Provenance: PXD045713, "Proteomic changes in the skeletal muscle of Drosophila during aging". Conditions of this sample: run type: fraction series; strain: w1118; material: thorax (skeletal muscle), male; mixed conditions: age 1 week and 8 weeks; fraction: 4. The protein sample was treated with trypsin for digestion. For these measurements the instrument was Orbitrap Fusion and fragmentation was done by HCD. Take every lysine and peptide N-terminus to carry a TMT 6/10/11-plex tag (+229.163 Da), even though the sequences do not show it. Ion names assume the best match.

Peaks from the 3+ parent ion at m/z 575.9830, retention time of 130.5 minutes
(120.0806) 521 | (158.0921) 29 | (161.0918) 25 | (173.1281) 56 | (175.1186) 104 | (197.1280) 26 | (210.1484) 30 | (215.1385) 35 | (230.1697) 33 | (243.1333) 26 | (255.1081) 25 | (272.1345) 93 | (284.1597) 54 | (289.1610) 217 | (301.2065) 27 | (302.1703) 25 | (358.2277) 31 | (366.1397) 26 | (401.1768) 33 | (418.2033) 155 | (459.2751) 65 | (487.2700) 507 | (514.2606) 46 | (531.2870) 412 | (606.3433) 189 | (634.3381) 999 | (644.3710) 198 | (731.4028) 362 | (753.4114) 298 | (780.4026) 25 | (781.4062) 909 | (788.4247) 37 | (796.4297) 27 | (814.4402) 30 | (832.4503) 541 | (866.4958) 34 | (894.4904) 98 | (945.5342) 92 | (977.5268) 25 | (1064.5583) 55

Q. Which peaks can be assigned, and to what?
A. y1 +R = 175.1186 | y2 +N = 289.1610 | y3 +E = 418.2033 | y4 +L = 531.2870 | y5 +I = 644.3710 | y6 +S = 731.4028 | y7 +T = 832.4503 | y8 +I = 945.5342 | b1 +A = 301.2065 | b2 +G = 358.2277 | b3 +E = 487.2700 | b4 +F = 634.3381 | b5 +F = 781.4062 | b6 +I = 894.4904 | y1-NH3 = 158.0921 | y2-NH3 = 272.1345 | y3-NH3 = 401.1768 | y4-NH3 = 514.2606 | y7-H2O = 814.4402 | b7-H2O = 977.5268 | b8-H2O = 1064.5583 | a3 = 459.2751 | a4 = 606.3433 | a5 = 753.4114 | a6 = 866.4958 | internal IT-H2O = 197.1280 | internal IT = 215.1385 | internal LE = 243.1333 | internal ITS-H2O = 284.1597 | internal ITS = 302.1703 | F immonium = 120.0806 | tag ion = 230.1697

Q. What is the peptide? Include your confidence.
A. AGEFFITSILENR
Probability: 99%
Alternatives: none found